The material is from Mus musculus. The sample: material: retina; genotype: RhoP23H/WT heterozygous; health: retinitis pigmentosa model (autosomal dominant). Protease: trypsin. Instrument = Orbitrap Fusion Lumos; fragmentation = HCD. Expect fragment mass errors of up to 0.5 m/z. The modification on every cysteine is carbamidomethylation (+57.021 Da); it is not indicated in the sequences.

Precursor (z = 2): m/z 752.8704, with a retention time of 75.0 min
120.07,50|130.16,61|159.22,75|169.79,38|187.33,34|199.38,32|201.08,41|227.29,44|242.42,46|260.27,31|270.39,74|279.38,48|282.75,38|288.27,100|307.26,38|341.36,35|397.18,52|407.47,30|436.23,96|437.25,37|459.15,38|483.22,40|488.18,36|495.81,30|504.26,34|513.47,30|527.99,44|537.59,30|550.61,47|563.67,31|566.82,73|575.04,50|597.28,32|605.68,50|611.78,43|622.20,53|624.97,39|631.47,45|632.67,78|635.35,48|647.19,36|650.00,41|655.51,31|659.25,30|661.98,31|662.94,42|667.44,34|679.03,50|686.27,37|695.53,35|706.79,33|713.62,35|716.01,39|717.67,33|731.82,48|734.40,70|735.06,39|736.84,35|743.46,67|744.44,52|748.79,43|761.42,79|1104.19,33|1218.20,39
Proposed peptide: WTIDDIEQSLER (secure)
Mods: none; Elemental formula: C65H101N17O24; Explained intensity: 13%; Cleavages seen: 5 of 11
Ions assigned:
a2	260.27
b2	288.27
y4	504.26
b5	631.47
y5	632.67
y6	761.42